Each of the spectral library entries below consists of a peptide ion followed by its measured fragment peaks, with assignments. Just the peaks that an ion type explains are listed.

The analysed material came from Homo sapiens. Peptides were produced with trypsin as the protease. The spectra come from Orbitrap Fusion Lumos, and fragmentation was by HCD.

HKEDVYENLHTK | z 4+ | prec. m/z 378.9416
129.102|337 (y1-H2O), 130.086|62 (y1-NH3), 136.075|999 (imm. Y), 147.113|139 (y1), 184.108|68 (y3-H2O++), 230.150|60 (y2-H2O), 239.114|133 (int(HT)), 246.614|69 (b4-H2O++),
248.161|210 (y2), 249.656|54 (y4++), 251.150|66 (int(LH)), 255.619|245 (b4++), 265.118|227 (int(YE-CO)), 266.161|165 (b2), 293.114|62 (int(YE)), 362.193|124 (y6-H2O++),
367.209|211 (a3), 374.686|132 (p-NH3++++), 385.220|182 (y3), 395.204|69 (b3), 452.730|100 (y7++), 466.241|63 (int(NLHT)), 492.221|133 (b4-H2O), 494.236|61 (int(ENLH)),
498.302|76 (y4), 510.231|358 (b4), 581.305|59 (a5), 594.335|55 (y5-H2O), 609.298|172 (b5), 612.346|247 (y5), 723.379|71 (y6-H2O), 741.390|294 (y6),
901.404|53 (b7)
How sure: 99%

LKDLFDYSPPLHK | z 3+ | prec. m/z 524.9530
136.075|516 (imm. Y), 147.113|140 (y1), 242.186|78 (b2), 284.171|106 (y2), 296.184|223 (y5++), 339.700|82 (y6++), 357.214|61 (b3), 366.701|59 (b6++),
445.257|68 (int(PPLH)), 491.214|67 (int(DLFD)), 494.309|321 (y4), 591.362|999 (y5), 660.384|64 (y6-H2O), 678.394|287 (y6), 732.393|316 (b6), 841.457|106 (y7),
956.482|92 (y8)
How sure: 99%

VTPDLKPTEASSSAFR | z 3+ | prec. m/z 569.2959
173.128|323 (a2), 175.119|95 (y1), 185.091|39 (int(PD-CO)), 199.107|35 (int(TP)), 201.123|260 (b2), 213.086|184 (int(PD)), 242.186|107 (int(LK)), 326.171|169 (int(PDL)),
393.224|51 (y3), 454.265|107 (int(PDLK)), 480.256|139 (y4), 502.591|523 (y14+++), 526.753|97 (y10++), 567.288|176 (y5), 590.802|55 (y11++), 647.346|105 (y12++),
654.321|260 (y6), 695.851|39 (y13-H2O++), 696.355|40 (y13-H2O++ 13C), 704.856|174 (y13++), 725.359|164 (y7), 753.383|692 (y14++), 803.906|41 (y15++), 854.401|44 (y8),
955.440|48 (y9), 1052.500|999 (y10), 1180.587|38 (y11)
How sure: 99%

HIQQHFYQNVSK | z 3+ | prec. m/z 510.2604
129.102|443 (y1-H2O), 130.086|197 (y1-NH3), 136.076|212 (imm. Y), 147.113|253 (y1), 216.134|162 (y2-H2O), 223.155|384 (a2), 234.145|530 (y2), 251.150|324 (b2),
322.667|525 (b5++), 342.178|75 (int(QNV)), 396.202|267 (b6++), 406.173|100 (int(YQN)), 447.256|143 (y4), 477.733|251 (b7++), 504.257|104 (p-H2O+++), 504.588|310 (p-NH3+++),
507.268|399 (b4), 541.763|599 (b8++), 575.316|200 (y5), 590.271|107 (b9-NH3++), 598.784|999 (b9++), 616.330|91 (a5), 630.810|204 (y10-H2O++), 631.306|310 (y10-NH3++),
639.814|116 (y10++), 644.328|411 (b5), 648.319|220 (b10++), 683.322|80 (b11-NH3++), 691.835|77 (b11++), 696.357|396 (y11++), 738.379|775 (y6), 791.395|155 (b6),
885.447|533 (y7), 954.459|113 (b7), 1022.505|132 (y8)
How sure: 99%

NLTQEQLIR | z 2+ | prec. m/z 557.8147
175.119|132 (y1), 187.144|38 (int(LT-CO)), 197.129|29 (int(LT-H2O)), 200.139|445 (a2), 212.103|46 (int(TQ-H2O)), 215.139|35 (int(LT)), 228.135|115 (b2), 230.114|34 (int(TQ)),
258.109|49 (int(QE)), 288.204|45 (y2), 329.182|35 (b3), 401.289|36 (y3), 444.252|38 (y7++), 529.346|96 (y4), 548.809|75 (p-H2O++), 658.389|206 (y5),
769.422|58 (y6-NH3), 786.448|345 (y6), 887.495|999 (y7)
How sure: 99%

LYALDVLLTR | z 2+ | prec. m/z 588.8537
136.076|213 (imm. Y), 157.134|23 (int(AL-CO)), 175.119|30 (y1), 185.129|11 (int(AL)), 207.113|17 (int(YA-CO)), 235.108|28 (int(YA)), 249.160|398 (a2), 276.167|18 (y2),
277.155|243 (b2), 348.192|146 (b3), 389.252|34 (y3), 502.335|102 (y4), 576.307|16 (b5), 601.403|163 (y5), 716.430|387 (y6), 829.514|371 (y7),
900.551|999 (y8), 1063.614|190 (y9)
How sure: 99%